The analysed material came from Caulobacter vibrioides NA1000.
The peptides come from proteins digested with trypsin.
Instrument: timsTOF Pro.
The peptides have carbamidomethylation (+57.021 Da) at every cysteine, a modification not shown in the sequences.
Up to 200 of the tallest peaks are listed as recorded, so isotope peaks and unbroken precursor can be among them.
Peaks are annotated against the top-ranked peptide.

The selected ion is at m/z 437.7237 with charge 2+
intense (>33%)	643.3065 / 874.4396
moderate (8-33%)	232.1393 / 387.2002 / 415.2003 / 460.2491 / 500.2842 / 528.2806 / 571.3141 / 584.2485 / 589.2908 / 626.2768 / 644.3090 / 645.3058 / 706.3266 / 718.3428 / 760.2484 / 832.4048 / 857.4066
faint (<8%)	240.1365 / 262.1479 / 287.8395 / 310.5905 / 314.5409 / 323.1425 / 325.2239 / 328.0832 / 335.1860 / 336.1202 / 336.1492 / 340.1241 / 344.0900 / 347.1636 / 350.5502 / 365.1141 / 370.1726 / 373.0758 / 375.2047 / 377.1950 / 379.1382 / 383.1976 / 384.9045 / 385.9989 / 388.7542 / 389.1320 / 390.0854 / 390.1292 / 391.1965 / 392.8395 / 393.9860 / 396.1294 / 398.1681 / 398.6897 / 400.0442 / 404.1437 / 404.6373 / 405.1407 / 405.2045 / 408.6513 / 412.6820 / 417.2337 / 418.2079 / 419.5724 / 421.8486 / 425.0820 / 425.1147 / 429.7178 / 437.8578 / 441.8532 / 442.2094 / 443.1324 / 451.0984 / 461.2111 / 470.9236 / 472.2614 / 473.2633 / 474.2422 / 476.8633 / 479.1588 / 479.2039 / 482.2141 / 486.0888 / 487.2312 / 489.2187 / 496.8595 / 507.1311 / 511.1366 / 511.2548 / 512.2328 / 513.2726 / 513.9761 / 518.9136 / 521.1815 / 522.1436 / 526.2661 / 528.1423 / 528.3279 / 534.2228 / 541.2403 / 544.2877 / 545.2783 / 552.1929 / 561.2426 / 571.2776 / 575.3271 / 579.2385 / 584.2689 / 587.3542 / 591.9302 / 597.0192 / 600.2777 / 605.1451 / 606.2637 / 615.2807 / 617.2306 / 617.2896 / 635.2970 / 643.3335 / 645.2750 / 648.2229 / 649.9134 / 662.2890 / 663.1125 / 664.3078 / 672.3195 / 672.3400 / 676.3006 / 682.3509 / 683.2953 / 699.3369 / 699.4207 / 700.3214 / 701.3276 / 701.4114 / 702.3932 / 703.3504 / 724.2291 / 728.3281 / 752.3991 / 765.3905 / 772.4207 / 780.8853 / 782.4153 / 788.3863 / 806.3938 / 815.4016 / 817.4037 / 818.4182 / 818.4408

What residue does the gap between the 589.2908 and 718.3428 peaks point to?
gap=129.0520; residue=glutamate (E); residue mass=129.0426

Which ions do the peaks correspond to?
  232.1393 y2
  347.1636 y3
  387.2002 a3
  398.1681 b3-NH3
  415.2003 b3
  460.2491 y4
  500.2842 a4
  511.2548 b4-NH3
  528.2806 b4
  571.2776 y5-H2O
  589.2908 y5
  626.2768 b5-NH3
  643.3065 b5
  644.3090 b5 13C
  683.2953 b6-NH3
  700.3214 b6
  718.3428 y6
  874.4396 precursor

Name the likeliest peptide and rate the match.
* REEIDGR: high, 99%

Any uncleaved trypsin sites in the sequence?
Cleavage was missed after R1, for a total of 1.